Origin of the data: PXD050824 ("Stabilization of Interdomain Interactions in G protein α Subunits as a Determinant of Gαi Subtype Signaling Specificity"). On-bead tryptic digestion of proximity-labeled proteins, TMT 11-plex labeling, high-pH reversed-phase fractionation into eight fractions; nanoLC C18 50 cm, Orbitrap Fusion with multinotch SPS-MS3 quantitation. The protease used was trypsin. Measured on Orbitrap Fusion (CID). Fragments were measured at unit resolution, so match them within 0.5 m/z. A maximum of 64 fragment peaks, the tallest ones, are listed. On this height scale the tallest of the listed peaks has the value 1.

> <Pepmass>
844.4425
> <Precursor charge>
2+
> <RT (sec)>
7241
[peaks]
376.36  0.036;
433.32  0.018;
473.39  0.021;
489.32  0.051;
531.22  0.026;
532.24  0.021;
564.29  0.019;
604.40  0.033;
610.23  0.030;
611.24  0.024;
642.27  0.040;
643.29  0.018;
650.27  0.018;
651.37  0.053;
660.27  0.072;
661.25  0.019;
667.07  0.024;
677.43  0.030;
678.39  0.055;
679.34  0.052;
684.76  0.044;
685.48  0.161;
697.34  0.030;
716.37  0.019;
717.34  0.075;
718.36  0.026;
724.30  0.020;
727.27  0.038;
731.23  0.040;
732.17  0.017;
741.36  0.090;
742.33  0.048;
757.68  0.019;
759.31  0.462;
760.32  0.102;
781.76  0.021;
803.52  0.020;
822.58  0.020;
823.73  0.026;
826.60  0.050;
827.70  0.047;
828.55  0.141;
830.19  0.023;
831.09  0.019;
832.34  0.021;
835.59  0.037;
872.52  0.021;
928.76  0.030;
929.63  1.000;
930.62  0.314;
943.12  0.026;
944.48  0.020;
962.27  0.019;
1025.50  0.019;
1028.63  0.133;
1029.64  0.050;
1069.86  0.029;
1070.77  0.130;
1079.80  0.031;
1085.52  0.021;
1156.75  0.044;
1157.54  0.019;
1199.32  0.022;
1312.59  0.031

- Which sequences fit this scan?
  VEGDMQVPDLDIK[TMT6plex] (almost certain, 99%)

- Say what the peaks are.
  y1 (376.36), y2 (489.32), y3 (604.40), y4 (717.34), y6 (929.63), y7 (1028.63), y8 (1156.75), b5 (532.24), b6 (660.27), b7 (759.31), b12 (1312.59), b6-H2O (642.27), b7-H2O (741.36), precursor-H2O++ (835.59), b6 M+1 (661.25), y4 M+1 (718.36), b7 M+1 (760.32), y6 M+1 (930.62), y7 M+1 (1029.64)

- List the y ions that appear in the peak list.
  y1, y2, y3, y4, y6, y7 and y8.